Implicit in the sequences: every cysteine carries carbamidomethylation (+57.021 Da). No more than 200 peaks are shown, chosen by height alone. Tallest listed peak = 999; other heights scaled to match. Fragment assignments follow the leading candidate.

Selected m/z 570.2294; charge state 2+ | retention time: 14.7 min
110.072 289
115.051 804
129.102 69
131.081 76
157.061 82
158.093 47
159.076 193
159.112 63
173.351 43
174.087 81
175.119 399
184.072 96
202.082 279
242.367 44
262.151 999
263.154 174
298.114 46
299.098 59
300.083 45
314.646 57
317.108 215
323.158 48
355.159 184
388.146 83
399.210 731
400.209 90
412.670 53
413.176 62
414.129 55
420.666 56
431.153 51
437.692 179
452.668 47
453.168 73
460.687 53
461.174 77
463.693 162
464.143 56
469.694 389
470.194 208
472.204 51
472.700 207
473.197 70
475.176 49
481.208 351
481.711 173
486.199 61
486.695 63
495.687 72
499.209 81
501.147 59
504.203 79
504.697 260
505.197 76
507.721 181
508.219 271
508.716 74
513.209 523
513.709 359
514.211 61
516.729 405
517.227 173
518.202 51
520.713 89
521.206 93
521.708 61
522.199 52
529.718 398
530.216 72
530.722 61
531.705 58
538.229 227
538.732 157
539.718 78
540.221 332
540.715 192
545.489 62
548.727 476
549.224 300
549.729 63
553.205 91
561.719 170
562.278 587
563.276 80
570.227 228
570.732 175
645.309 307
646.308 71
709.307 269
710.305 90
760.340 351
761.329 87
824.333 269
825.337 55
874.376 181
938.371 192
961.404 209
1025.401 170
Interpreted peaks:
  175.119 y1 +R
  262.151 y2 +S
  399.210 y3 +H
  562.278 y4 +Y
  709.307 y5 +M(+15.99)
  355.159 y5++
  824.333 y6 +D
  412.670 y6++
  938.371 y7 +N
  469.694 y7++
  1025.401 y8 +S
  513.209 y8++
  115.051 b1 +(+43.01)-A
  202.082 b2 +S
  431.153 b4 +ND
  158.093 y1-NH3
  645.309 y5-CH4SO
  323.158 y5-CH4SO++
  760.340 y6-CH4SO
  874.376 y7-CH4SO
  437.692 y7-CH4SO++
  460.687 y7-H2O++
  461.174 y7-NH3++
  481.208 y8-CH4SO++
  504.203 y8-H2O++
  504.697 y8-NH3++
  184.072 b2-H2O
  298.114 b3-H2O
  299.098 b3-NH3
  414.129 b4-NH3
  174.087 a2
  538.229 precursor-CH4SO++
  561.719 precursor-NH3++
  570.227 precursor++
  317.108 SND internal
  464.143 SNDM(+15.99) internal
  110.072 immonium H
  263.154 y2 M+1
  470.194 y7++ M+1
  481.711 y8-CH4SO++ M+1
  505.197 y8-NH3++ M+1
  513.709 y8++ M+1
  514.211 y8++ M+2
  538.732 precursor-CH4SO++ M+1
  563.276 y4 M+1
  570.732 precursor++ M+1
  646.308 y5-CH4SO M+1
  710.305 y5 M+1
  825.337 y6 M+1
Best hit: (+43.01)-ASNDM(+15.99)YHSR
Match probability: 0.90
Alternatives: n/a
Modified residues: carbamylation on the N-terminus and oxidation on M5
Theoretical neutral mass: 1138.4462 Da
Precursor error: -1.7 ppm
Share of listed intensity explained: 65%
Bonds covered: 8 of 8
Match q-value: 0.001
Taxon: Macaca mulatta
Precursor neutral mass: 1138.444 Da

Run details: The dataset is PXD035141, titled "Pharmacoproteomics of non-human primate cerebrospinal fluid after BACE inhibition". In terms of species, the sample is from Macaca mulatta. Enzyme used for proteolysis: trypsin. Fragmentation was carried out by HCD, with Q Exactive as the instrument.